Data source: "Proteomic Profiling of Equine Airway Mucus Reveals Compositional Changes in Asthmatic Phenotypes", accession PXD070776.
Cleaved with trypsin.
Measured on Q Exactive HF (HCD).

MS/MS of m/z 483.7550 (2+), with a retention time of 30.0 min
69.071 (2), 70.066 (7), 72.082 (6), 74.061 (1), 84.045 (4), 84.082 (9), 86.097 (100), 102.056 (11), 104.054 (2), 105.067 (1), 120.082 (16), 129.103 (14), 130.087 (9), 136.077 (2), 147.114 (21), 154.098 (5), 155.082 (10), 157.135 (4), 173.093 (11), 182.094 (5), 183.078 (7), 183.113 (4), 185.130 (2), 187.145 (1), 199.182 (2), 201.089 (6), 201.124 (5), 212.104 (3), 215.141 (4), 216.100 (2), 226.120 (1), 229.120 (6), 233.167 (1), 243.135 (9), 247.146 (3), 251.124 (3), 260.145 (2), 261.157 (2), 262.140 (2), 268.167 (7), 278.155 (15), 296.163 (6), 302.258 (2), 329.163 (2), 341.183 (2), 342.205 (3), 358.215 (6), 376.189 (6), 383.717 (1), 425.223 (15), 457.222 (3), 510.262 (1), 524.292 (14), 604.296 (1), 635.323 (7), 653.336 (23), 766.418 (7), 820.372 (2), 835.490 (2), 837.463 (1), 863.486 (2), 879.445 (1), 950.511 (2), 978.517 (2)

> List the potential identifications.
EAIEVFMK
Confidence: very strong, 99%

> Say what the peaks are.
imm(V) = 72.082; imm(E-H2O) = 84.045; imm(K-NH3) = 84.082; imm(L/I) = 86.097; a1 = 102.056; imm(M) = 104.054; imm(F) = 120.082; y1-H2O = 129.103; y1-NH3 = 130.087; y1 = 147.114; int. AI-CO = 157.135; a2 = 173.093; b2-H2O = 183.078; int. AI = 185.130; b2 = 201.089; int. EV-CO = 201.124; int. IE-CO = 215.141; int. EV = 229.120; int. IE = 243.135; int. VF = 247.146; y2-H2O = 260.145; y2 = 278.155; b3-H2O = 296.163; int. IEV = 342.205; int. EVF = 376.189; y6^2 = 383.717; y3 = 425.223; y4 = 524.292; y5-H2O = 635.323; y5 = 653.336; y6 = 766.418; y7 = 837.463

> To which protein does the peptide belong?
Guanylate binding protein 1 (GBP1, F7D8W6), residues 361 to 368.